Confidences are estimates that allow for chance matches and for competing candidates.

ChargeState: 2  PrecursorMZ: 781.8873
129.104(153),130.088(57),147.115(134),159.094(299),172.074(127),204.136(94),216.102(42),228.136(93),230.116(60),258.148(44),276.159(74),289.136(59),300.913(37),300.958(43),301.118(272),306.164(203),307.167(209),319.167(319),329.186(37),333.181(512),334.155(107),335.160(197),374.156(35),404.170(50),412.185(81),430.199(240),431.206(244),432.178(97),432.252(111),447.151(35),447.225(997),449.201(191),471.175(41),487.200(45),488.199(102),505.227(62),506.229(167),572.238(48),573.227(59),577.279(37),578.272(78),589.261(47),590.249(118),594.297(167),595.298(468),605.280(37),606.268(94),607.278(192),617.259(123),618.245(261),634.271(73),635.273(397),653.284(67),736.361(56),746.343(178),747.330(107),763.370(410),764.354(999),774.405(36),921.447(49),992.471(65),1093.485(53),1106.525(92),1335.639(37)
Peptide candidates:
1. INTQNAM[+15.9949]ENVIN[+0.9840]GK (confidence 90%)
Mods: oxidation on M7 and deamidation on N12 | Elemental formula: C63H107N19O25S | Precursor error: +12.4 ppm | Explained intensity: 13% | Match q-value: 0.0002 | Precursor neutral mass: 1561.760 Da
Fragment matches:
129.104,y1-H2O+
130.088,y1-NH3+
147.115,y1+
204.136,y2+
228.136,b2+
319.167,y3+
329.186,b3+
432.252,y4+
774.405,y7+
921.447,y8+
992.471,y9+
1106.525,y10+
1335.639,y12+

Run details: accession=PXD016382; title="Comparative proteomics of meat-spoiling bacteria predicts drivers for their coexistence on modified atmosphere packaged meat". Experimental condition: material: bacterial cells; medium: meat simulation medium; time: exponential growth phase. Proteolytic enzyme: trypsin. Fragmentation: HCD; instrument: Q Exactive HF-X.